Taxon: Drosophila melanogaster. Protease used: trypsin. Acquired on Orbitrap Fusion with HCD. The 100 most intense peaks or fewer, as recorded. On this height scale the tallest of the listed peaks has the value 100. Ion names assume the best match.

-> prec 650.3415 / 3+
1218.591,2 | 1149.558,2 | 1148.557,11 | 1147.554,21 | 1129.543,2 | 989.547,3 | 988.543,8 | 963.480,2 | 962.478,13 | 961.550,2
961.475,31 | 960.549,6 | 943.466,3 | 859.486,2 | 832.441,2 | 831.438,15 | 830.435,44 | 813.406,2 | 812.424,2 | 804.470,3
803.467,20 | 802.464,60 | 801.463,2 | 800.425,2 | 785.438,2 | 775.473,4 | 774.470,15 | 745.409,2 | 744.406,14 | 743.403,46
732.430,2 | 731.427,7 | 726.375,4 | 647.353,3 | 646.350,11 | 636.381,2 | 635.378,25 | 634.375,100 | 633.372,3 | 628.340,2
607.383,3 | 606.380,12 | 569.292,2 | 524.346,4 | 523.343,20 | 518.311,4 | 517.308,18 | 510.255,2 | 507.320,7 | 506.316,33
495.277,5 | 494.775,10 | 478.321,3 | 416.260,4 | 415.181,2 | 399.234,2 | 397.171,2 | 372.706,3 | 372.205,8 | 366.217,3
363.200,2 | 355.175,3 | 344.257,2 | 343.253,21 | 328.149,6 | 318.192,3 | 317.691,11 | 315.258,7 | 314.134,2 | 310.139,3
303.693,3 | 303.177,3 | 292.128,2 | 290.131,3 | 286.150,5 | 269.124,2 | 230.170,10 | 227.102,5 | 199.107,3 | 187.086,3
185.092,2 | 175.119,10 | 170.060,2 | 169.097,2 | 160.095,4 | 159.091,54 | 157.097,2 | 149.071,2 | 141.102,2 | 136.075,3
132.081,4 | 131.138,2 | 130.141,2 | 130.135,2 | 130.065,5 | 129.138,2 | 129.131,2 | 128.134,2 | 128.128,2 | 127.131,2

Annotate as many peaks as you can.
reporter ion 127.131
reporter ion 128.128
reporter ion 128.134
reporter ion 129.131
reporter ion 129.138
reporter ion 130.135
reporter ion 130.141
reporter ion 131.138
immonium Y 136.075
internal-PA-CO 141.102
internal-SP-CO 157.097
immonium W 159.091
immonium W isotope 160.095
internal-PA 169.097
y1 175.119
internal-SP 185.092
internal-PE-CO 199.107
internal-PE 227.102
tag ion 230.170
y2-NH3 286.150
internal-YQ 292.128
y2 303.177
internal-PET-H2O 310.139
internal-SPE 314.134
a1 315.258
internal-PET 328.149
b1 343.253
b1 isotope 344.257
internal-PAW 355.175
y6-H2O^2+ 363.200
y6^2+ 372.205
y6^2+ isotope 372.706
y3-NH3 399.234
internal-SPET 415.181
y3 416.260
a2 478.321
b2 506.316
b2 isotope 507.320
y4 517.308
y4 isotope 518.311
internal-PETLQ 569.292
a3 606.380
a3 isotope 607.383
y5-H2O 628.340
b3 634.375
b3 isotope 635.378
b3 2nd isotope 636.381
y5 646.350
y5 isotope 647.353
y6-NH3 726.375
b4 731.427
b4 isotope 732.430
y6 743.403
y6 isotope 744.406
y6 2nd isotope 745.409
a5 774.470
a5 isotope 775.473
b5-NH3 785.438
b5 802.464
b5 isotope 803.467
b5 2nd isotope 804.470
y7-H2O 812.424
y7-NH3 813.406
y7 830.435
y7 isotope 831.438
y7 2nd isotope 832.441
y8-H2O 943.466
a6 960.549
y8 961.475
a6 isotope 961.550
y8 isotope 962.478
y8 2nd isotope 963.480
b6 988.543
b6 isotope 989.547
y9-H2O 1129.543
y9 1147.554
y9 isotope 1148.557
y9 2nd isotope 1149.558
y10 1218.591

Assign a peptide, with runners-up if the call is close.
(+229.16)-IYQPAWMSPETLQR
P(correct): 99%